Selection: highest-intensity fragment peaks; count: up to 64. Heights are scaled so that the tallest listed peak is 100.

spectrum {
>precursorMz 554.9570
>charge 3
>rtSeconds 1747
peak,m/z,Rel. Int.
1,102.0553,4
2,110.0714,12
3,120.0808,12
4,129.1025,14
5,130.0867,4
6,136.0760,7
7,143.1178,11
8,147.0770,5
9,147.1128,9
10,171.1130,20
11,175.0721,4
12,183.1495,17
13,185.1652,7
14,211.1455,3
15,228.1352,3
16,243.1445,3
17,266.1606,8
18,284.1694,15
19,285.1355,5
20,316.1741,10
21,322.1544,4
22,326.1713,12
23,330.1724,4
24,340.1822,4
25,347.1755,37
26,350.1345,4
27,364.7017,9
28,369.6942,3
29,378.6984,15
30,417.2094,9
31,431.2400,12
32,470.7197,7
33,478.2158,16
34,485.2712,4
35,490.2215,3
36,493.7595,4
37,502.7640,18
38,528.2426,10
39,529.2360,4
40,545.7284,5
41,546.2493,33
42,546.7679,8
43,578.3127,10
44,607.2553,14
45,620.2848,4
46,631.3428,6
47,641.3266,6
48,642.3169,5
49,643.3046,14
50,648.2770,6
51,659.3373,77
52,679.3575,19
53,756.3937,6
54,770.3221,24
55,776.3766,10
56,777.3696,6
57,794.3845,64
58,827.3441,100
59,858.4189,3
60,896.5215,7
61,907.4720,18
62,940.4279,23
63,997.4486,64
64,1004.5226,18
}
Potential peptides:
1. SSNKEIPIDTFFHK, 99%
PTMs: none | Error: +4.7 ppm | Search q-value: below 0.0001 | Taxon: Cellulophaga lytica | Observed mass: 1661.849 Da | Order not shown by the fragments: N3-K4
Assignments: y1 at 147.11, y2 at 284.17, y3 at 431.24, y4 at 578.31, y5 at 679.36, y5++ at 340.18, y6 at 794.38, y7 at 907.47, y8 at 1004.52, y8++ at 502.76, b2 at 175.07, b4 at 417.21, b5 at 546.25, b6 at 659.34, b6++ at 330.17, b7 at 756.39, b7++ at 378.70, y1-H2O at 129.10, y1-NH3 at 130.09, y2-H2O at 266.16, y6-H2O at 776.38, y8-H2O++ at 493.76, b5-H2O at 528.24, b6-H2O at 641.33, b6-NH3 at 642.32, b7-H2O++ at 369.69, a2 at 147.08, a6 at 631.34, internal IP-CO at 183.15, internal IP at 211.15, internal NK at 243.14, internal FH at 285.14, internal PID at 326.17, internal NKEI at 485.27, Imm-E at 102.06, Imm-H at 110.07, Imm-F at 120.08

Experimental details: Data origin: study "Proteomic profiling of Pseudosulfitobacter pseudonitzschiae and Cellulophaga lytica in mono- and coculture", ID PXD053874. Species in the dataset: Cellulophaga lytica and Pseudosulfitobacter pseudonitzschiae. Experimental condition: material: cells from agar colonies; medium: RMAR agar (1.2% agar). The digest was prepared with trypsin. Which instrument and fragmentation? Orbitrap Exploris 480 and HCD.